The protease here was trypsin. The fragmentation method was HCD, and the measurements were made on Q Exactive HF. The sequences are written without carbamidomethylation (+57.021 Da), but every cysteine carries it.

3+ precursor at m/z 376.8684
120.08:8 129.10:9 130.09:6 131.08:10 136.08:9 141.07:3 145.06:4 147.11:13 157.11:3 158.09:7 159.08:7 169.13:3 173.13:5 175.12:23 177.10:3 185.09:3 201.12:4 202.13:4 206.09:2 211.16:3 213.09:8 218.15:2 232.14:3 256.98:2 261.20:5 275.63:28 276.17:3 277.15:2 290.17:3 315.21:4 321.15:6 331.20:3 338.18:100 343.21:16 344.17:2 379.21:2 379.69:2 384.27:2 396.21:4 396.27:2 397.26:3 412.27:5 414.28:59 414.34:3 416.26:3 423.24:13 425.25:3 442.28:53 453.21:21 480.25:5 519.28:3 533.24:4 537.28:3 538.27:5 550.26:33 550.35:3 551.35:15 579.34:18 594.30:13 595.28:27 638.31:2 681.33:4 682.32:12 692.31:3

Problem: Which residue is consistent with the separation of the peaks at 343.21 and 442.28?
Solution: Peak-to-peak difference 99.07; matches valine (V), residue mass 99.07.

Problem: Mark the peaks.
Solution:
175.12	y1 +R
338.18	y2 +Y
453.21	y3 +D
550.26	y4 +P
275.63	y4 2+
344.17	y5 2+ +H
343.21	b3 +RVS
442.28	b4 +V
579.34	b5 +H
290.17	b5 2+
396.21	b7 2+ +PD
157.11	y1-H2O
158.09	y1-NH3
321.15	y2-NH3
533.24	y4-NH3
120.08	b2-NH3 2+
425.25	b4-NH3
315.21	a3
414.28	a4
185.09	PD-CO internal
213.09	PD internal
423.24	VSVH internal
136.08	immonium Y

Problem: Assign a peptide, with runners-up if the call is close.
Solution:
#1 RVSVHPDYR (0.99)

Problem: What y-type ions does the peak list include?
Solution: y1, y2, y3, y4 and y5.

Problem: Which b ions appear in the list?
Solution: b3, b4, b5 and b7.

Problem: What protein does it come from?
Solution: Complement C1r subcomponent (C1R, P00736), residues 539 to 547.